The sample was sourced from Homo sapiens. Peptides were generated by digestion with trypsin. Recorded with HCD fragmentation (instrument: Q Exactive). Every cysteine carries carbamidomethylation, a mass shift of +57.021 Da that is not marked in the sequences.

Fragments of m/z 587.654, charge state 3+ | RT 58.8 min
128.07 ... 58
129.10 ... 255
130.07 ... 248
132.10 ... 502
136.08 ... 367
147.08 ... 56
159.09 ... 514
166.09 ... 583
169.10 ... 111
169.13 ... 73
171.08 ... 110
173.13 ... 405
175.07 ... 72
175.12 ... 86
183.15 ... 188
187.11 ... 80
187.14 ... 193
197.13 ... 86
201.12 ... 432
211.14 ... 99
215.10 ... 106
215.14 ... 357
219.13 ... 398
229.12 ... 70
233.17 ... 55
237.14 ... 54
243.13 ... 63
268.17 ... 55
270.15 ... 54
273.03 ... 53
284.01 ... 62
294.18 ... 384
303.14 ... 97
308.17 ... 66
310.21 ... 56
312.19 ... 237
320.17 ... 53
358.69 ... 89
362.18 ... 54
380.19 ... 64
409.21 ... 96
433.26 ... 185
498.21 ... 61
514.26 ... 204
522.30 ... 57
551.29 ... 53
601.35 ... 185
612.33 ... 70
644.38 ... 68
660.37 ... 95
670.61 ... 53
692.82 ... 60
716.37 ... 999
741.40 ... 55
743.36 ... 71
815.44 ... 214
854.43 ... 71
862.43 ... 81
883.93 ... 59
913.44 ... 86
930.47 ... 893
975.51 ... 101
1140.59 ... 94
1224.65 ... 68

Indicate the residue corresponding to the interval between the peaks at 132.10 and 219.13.
The interval measures 87.03 and matches serine (S), residue mass 87.03.

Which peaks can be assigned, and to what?
132.10 is y1 +L | 219.13 is y2 +S | 320.17 is b2 +YR | 433.26 is b3 +I | 601.35 is b5 +PA | 716.37 is b6 +D | 358.69 is b6^2 | 815.44 is b7 +V | 930.47 is b8 +D | 514.26 is b9^2 +P | 1140.59 is b10 +L | 201.12 is y2-H2O | 303.14 is b2-NH3 | 913.44 is b8-NH3 | 612.33 is b11-H2O^2 | 147.08 is int SS-CO | 169.10 is int PA | 175.07 is int SS | 183.15 is int IP-CO | 187.11 is int DV-CO | 187.14 is int LT-CO | 197.13 is int LT-H2O | 211.14 is int IP | 215.10 is int DV | 215.14 is int LT | 294.18 is int PLT-H2O | 312.19 is int PLT | 136.08 is imm(Y)

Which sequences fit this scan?
#1 YRIPADVDPLTITSSL 99%